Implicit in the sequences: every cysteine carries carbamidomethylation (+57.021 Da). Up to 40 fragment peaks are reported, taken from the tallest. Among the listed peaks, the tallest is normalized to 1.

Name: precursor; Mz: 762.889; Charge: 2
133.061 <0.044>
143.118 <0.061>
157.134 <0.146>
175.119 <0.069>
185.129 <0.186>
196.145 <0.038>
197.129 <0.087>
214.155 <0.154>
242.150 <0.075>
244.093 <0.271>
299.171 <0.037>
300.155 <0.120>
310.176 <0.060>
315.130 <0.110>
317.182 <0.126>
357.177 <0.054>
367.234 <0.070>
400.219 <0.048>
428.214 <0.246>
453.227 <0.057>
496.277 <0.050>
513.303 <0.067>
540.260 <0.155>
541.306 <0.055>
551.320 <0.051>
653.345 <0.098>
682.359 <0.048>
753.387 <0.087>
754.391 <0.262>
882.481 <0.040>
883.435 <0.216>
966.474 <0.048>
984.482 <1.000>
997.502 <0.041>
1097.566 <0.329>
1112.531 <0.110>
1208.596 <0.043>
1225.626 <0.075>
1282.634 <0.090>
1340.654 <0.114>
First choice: LADQITETLSFMR - 99%
PTMs: none
Calculated monoisotopic mass: 1523.7654 Da
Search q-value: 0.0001
Residues the ladder does not order: L1-A2, F11-M12
Fragment assignments:
157.13: a2+
175.12: y1+
185.13: b2+
244.09: DQ internal
300.16: b3+
315.13: ADQ internal
357.18: DQI internal
400.22: a4+
428.21: b4+
453.23: y3+
540.26: y4+
653.35: y5+
754.39: y6+
883.44: y7+
966.47: y8-H2O+
984.48: y8+
1097.57: y9+
1208.60: y10-NH3+
1225.63: y10+
1340.65: y11+
Apparently also in the isolation window: QLGIDDSIMGALYK/2 at m/z 762.39, with b2+ 242.15, b3+ 299.17, y2+ 310.18, y5+ 551.32, y6+ 682.36, y8+ 882.48, y9+ 997.50, y10+ 1112.53, y12+ 1282.63

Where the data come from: The sample under study is from Methylocystis hydrogenophila. Conditions of this sample: strain: SC2; material: cells. Digestion protease: trypsin. MS used: Q Exactive.